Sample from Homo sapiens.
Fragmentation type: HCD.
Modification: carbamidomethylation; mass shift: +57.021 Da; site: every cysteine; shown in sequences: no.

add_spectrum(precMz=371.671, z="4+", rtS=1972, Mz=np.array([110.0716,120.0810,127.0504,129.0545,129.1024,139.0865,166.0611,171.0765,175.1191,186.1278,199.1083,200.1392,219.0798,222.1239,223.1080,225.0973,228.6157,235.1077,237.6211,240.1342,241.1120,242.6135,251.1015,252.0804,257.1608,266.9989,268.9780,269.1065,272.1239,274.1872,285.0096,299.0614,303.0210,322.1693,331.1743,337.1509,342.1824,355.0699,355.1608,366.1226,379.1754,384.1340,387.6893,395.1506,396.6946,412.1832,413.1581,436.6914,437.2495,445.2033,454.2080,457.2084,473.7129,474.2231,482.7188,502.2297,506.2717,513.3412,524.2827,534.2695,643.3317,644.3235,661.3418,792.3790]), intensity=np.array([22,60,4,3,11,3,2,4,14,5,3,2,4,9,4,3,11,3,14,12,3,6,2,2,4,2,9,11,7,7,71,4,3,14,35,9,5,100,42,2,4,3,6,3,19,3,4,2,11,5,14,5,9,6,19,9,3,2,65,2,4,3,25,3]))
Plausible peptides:
- EKDFGDMHSYVR | near certain
Molecular formula: C64H94N18O21S
Calculated mass: 1482.6562 Da
Protein: Tribbles homolog 1 (TRIB1, Q96RU8)
Location: 161-172
Species: Homo sapiens
Neutral mass: 1482.655 Da
Stretches of unproven order: E1-F4
Ions assigned: H immonium at 110.0716; F immonium at 120.0810; y1 at 175.1191; internal SY-CO at 223.1080; internal HS at 225.0973; b2-H2O at 240.1342; internal MH-CO at 241.1120; internal SY at 251.1015; y2-NH3 at 257.1608; internal MH at 269.1065; y2 at 274.1872; y5-H2O++ at 322.1693; y5++ at 331.1743; b3-H2O at 355.1608; internal DMH at 384.1340; y6-H2O++ at 387.6893; y6++ at 396.6946; y3 at 437.2495; y7-H2O++ at 445.2033; y7++ at 454.2080; y8-H2O++ at 473.7129; y8++ at 482.7188; b4-H2O at 502.2297; y4-H2O at 506.2717; y4 at 524.2827; y5-H2O at 643.3317; y5 at 661.3418; y6 at 792.3790